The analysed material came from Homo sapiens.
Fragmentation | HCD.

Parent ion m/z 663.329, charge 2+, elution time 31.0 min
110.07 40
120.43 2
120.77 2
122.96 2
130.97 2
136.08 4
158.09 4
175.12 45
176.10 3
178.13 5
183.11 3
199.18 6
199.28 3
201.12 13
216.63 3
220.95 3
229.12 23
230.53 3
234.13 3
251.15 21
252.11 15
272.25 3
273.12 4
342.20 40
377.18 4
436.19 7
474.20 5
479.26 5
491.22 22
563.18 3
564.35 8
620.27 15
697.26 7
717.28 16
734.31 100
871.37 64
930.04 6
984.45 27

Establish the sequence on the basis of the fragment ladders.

The precursor at m/z 663.329, charge 2+, has a neutral mass of 1324.643 Da.

The y series is read from the C-terminus and starts from water plus a proton (19.018):
y1 175.12: +156.10 = R
y3 377.18: +202.06 = maybe A + M, or D + S; order not shown
y4 491.22: +114.04 = N
y5 620.27: +129.05 = E
y6 734.31: +114.04 = N
y7 871.37: +137.06 = H
y8 984.45: +113.08 = L/I
The last y ion falls 341.20 short of MH+, which corresponds to a gap of unknown composition

b-ion series, N-terminus onward, starting at 1.007 (a proton):
b2 229.12: +228.11 = maybe D + L/I, or E + V, or M + P; order not shown
b3 342.20: +113.08 = L/I

Combined: [gap 228.11]LLHNEN[gap 202.06]R. These steps give only the mass of each gap. I and L are not distinguished.

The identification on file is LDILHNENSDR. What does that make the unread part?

LD weighs 228.111, for the gap of 228.11.
SD weighs 202.059, for the gap of 202.06.
Peptide mass: 1324.637 Da (calculated).

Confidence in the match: 99%
Fragment assignments:
- y(1), 175.12
- y(3), 377.18
- y(4), 491.22
- y(5), 620.27
- y(6), 734.31
- y(7), 871.37
- y(7)²⁺, 436.19
- y(8), 984.45
- b(2), 229.12
- b(3), 342.20
- y(1)-NH3, 158.09
- y(2)-NH3, 273.12
- y(4)-NH3, 474.20
- y(6)-NH3, 717.28
- a(2), 201.12
- internal-LH, 251.15
- internal-HN, 252.11
- internal-DILH, 479.26
- imm H, 110.07